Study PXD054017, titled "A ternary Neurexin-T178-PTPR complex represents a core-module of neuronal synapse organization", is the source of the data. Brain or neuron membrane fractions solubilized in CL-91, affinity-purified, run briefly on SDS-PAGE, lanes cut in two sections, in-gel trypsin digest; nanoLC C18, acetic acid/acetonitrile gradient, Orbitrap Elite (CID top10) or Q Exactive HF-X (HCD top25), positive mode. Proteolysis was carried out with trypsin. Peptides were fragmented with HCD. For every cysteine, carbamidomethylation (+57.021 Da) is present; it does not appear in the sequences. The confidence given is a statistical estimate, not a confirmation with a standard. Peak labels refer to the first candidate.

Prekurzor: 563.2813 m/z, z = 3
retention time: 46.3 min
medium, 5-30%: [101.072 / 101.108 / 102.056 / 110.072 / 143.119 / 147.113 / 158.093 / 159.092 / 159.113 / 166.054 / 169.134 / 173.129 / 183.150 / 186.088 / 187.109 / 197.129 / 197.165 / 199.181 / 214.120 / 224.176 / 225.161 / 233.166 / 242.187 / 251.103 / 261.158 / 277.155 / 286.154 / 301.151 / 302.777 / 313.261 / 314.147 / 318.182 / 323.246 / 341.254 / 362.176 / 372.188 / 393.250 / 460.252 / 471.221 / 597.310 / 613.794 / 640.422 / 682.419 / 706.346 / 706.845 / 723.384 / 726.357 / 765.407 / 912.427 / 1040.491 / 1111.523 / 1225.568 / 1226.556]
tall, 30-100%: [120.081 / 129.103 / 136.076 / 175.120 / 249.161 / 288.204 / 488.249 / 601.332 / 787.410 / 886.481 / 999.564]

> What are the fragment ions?
imm(Q)	101.072
imm(E)	102.056
imm(H)	110.072
imm(Y)	136.076
y1-NH3	158.093
imm(W)	159.092
y1	175.120
a2	249.161
b2	277.155
y2	288.204
internal SVN	301.151
internal NAQ	314.147
internal SVNA	372.188
y4	460.252
y5	597.310
y12^2	706.346
y12^2 isotope	706.845
y6	726.357
y7	912.427
y8	1040.491
y9	1111.523
y10	1225.568

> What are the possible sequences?
IYSVNAQWEHGDLR
Estimated confidence: confident

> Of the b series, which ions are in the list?
b2.

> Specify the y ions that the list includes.
y1, y2, y4, y5, y6, y7, y8, y9, y10 and y12.